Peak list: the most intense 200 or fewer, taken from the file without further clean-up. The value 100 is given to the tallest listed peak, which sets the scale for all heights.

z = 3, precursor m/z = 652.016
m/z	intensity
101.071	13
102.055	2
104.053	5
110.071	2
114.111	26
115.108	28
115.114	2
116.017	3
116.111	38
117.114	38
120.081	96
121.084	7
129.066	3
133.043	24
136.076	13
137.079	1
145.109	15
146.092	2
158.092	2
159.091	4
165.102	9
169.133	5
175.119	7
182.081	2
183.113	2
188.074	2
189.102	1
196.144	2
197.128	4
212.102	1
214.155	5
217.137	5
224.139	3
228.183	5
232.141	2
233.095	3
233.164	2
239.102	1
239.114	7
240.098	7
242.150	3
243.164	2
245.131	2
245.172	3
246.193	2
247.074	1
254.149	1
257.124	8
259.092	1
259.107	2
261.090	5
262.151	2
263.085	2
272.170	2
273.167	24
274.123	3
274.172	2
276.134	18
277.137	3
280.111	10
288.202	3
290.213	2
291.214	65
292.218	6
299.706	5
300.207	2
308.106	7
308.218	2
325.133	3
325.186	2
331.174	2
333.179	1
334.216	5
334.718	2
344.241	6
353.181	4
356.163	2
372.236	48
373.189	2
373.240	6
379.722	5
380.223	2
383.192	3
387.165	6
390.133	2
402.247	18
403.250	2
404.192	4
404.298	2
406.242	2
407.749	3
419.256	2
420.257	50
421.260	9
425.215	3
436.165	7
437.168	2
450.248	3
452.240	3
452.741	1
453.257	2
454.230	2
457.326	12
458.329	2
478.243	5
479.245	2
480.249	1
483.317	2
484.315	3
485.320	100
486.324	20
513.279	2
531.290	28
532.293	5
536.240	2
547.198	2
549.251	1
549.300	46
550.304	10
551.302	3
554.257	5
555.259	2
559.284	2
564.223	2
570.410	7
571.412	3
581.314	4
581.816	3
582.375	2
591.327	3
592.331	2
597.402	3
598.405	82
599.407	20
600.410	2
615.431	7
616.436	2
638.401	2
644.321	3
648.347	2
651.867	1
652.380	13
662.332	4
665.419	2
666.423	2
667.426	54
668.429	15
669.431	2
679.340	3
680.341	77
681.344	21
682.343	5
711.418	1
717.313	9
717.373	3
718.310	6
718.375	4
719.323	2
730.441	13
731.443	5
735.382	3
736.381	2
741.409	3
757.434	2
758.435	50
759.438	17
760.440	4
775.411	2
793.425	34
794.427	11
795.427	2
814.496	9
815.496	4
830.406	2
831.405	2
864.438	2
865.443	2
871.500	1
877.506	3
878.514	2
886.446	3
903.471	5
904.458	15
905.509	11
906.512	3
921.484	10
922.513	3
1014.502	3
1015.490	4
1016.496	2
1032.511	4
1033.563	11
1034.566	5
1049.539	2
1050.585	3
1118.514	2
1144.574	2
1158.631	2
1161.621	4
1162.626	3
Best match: [iTRAQ4plex]-QVLLC[Carbamidomethyl]FQQLMEEK[iTRAQ4plex] [firm, 99%]
Formula: C81[13C]6H144N20[15N]2O24S2
Monoisotopic mass: 1953.0307 Da
Share of listed intensity explained: 76%
Backbone bonds with an ion: 12 of 12
Protein match: Thymidylate kinase (Dtymk, P97930)
Position in protein: 159-171
Neutral mass: 1953.026 Da
Order not shown by the fragments: none
Annotation: 101.071 (immonium Q), 102.055 (immonium E), 104.053 (immonium M), 114.111 (tag reporter), 115.108 (tag reporter), 115.114 (tag reporter), 116.111 (tag reporter), 117.114 (tag reporter), 120.081 (immonium F), 121.084 (immonium F M+1), 133.043 (immonium C(cam)), 145.109 (intact tag), 214.155 (internal QL-CO), 217.137 (internal LM-CO), 233.095 (internal ME-CO), 242.150 (internal QL), 245.131 (internal LM), 245.172 (a1+), 257.124 (internal QQ), 259.092 (internal EE), 261.090 (internal ME), 273.167 (b1+), 274.123 (internal LC[Carbamidomethyl]), 274.172 (b1+ M+1), 276.134 (internal FQ), 277.137 (internal FQ M+1), 280.111 (internal C[Carbamidomethyl]F-CO), 291.214 (y1+), 292.218 (y1+ M+1), 308.106 (internal C[Carbamidomethyl]F), 344.241 (a2+), 372.236 (b2+), 373.189 (internal QLM), 373.240 (b2+ M+1), 390.133 (internal MEE), 402.247 (y2-H2O+), 403.250 (y2-H2O+ M+1), 404.192 (internal FQQ), 420.257 (y2+), 421.260 (y2+ M+1), 436.165 (internal C[Carbamidomethyl]FQ), 437.168 (internal C[Carbamidomethyl]FQ M+1), 452.240 (y6-H2O++), 452.741 (y6-H2O++ M+1), 457.326 (a3+), 458.329 (a3+ M+1), 485.320 (b3+), 486.324 (b3+ M+1), 531.290 (y3-H2O+), 532.293 (y3-H2O+ M+1), 549.251 (internal LC[Carbamidomethyl]FQ), 549.300 (y3+), 550.304 (y3+ M+1), 551.302 (y3+ M+2), 564.223 (internal C[Carbamidomethyl]FQQ), 570.410 (a4+), 571.412 (a4+ M+1), 598.405 (b4+), 599.407 (b4+ M+1), 600.410 (b4+ M+2), 662.332 (y4-H2O+), 680.341 (y4+), 681.344 (y4+ M+1), 682.343 (y4+ M+2), 730.441 (a5+), 731.443 (a5+ M+1), 741.409 (b5-NH3+), 758.435 (b5+), 759.438 (b5+ M+1), 760.440 (b5+ M+2), 775.411 (y5-H2O+), 793.425 (y5+), 794.427 (y5+ M+1), 795.427 (y5+ M+2), 877.506 (a6+), 878.514 (a6+ M+1), 903.471 (y6-H2O+), 904.458 (y6-NH3+), 905.509 (b6+), 906.512 (b6+ M+1), 921.484 (y6+), 1032.511 (y7-NH3+), 1033.563 (b7+), 1034.566 (b7+ M+1), 1049.539 (y7+), 1161.621 (b8+), 1162.626 (b8+ M+1)

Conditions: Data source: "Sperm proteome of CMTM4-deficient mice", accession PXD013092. The analysed material came from Mus musculus. The protease here was trypsin. What were the spectra measured on? Q Exactive.